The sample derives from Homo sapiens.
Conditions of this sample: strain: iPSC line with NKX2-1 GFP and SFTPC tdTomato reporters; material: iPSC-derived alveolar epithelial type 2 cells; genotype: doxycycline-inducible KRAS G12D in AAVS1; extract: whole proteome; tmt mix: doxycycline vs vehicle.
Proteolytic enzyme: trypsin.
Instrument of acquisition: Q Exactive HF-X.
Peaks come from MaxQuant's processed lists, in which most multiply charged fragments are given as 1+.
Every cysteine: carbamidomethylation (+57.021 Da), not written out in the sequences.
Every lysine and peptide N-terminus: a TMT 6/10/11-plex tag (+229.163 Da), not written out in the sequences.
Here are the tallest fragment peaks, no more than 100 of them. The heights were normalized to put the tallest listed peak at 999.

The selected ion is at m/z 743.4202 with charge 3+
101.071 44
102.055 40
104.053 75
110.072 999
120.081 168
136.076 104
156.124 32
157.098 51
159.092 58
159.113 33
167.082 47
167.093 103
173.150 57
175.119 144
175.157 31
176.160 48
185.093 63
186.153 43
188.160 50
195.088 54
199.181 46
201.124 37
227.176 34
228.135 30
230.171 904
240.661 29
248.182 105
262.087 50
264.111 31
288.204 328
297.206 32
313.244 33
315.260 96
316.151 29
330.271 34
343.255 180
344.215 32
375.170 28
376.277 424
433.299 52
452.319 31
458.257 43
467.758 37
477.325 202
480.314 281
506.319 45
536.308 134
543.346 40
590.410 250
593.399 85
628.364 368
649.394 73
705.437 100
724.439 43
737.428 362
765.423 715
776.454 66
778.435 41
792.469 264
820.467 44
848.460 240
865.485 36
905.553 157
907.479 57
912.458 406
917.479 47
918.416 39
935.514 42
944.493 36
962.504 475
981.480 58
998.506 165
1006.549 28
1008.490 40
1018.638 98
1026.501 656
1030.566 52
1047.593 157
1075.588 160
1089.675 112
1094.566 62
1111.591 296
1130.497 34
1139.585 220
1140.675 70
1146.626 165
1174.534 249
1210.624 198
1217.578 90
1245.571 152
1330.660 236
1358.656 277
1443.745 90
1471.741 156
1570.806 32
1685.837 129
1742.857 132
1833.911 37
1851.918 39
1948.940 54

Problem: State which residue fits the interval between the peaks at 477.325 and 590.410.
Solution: They sit 113.085 apart, and that matches leucine or isoleucine (L/I) (residue mass 113.084).

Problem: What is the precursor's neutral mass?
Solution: The expression (m/z − 1.00728) × 3 evaluates to 2227.239 Da.

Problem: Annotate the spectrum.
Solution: 110.072 (imm H), 230.171 (whole tag), 765.423 (b6), 1026.501 (b8), 962.504 (b8-CH4SO), 376.277 (y1), 912.458 (b7), 628.364 (b5), 737.428 (a6), 1111.591 (a9), 792.469 (y5), 590.410 (y3), 848.460 (b7-CH4SO), 1139.585 (b9), 477.325 (y2), 1210.624 (b10), 998.506 (a8), 1146.626 (b10-CH4SO), 1075.588 (b9-CH4SO), 905.553 (y6), 1089.675 (y8), 167.093 (int GH-CO), 705.437 (y4), 1018.638 (y7), 104.053 (imm M), 195.088 (int GH), 262.087 (int M(ox)N), 199.181 (int LL-CO), 458.257 (b3), 1008.490 (b8-H2O), 201.124 (int LS), 227.176 (int LL), 344.215 (b1), 228.135 (int NI), 316.151 (int LSD), 375.170 (int M(ox)NI)

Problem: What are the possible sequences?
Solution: NGGLGHM(ox)NIALLSDLTK
P(correct): 0.99

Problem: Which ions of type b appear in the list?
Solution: b1, b3, b5, b6, b7, b8, b9 and b10.

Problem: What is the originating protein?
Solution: Thioredoxin-dependent peroxide reductase, mitochondrial (PRDX3, P30048), residues 150 to 166.

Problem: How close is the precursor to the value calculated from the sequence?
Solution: Expected m/z 743.4206; deviation -0.6 ppm.

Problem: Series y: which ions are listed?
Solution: y1, y2, y3, y4, y5, y6, y7 and y8.